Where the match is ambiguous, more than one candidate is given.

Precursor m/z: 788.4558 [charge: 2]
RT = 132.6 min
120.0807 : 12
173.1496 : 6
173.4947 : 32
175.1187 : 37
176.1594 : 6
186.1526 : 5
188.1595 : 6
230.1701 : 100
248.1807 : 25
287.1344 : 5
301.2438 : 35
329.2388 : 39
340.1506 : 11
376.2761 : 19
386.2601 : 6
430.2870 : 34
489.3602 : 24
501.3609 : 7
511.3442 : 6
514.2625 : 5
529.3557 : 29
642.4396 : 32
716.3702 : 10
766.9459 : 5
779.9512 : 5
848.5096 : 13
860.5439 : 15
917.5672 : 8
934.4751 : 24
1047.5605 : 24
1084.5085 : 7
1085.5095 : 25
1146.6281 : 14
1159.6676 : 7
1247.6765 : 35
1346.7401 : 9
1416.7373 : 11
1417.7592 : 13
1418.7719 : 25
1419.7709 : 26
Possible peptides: {"[TMT6plex]-VTVLFAGQNIER": "99%"}
PTMs: a TMT 6/10/11-plex tag on the N-terminus
Molecular formula: C68[13C]4H119N18[15N]O20
Theoretical neutral mass: 1574.8983 Da
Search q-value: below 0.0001
Precursor neutral mass: 1574.897 Da
Stretches of unproven order: F5-A6, Q8-N9, I10-E11
Fragment matches: y1 = 175.1187, y6 = 716.3702, y8 = 934.4751, y9 = 1047.5605, y10 = 1146.6281, y11 = 1247.6765, b1 = 329.2388, b2 = 430.2870, b3 = 529.3557, b4 = 642.4396, b6 = 860.5439, b7 = 917.5672, b9 = 1159.6676, y2-NH3 = 287.1344, y4-NH3 = 514.2625, b3-H2O = 511.3442, a1 = 301.2438, a3 = 501.3609, prec-NH3²⁺ = 779.9512, imm(F) = 120.0807, cleaved tag = 230.1701

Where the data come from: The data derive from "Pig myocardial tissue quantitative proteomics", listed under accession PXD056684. The biological material was derived from Sus scrofa domesticus. Cleaved with trypsin. The peptide ions were fragmented by HCD; the mass spectrometer was Orbitrap Fusion.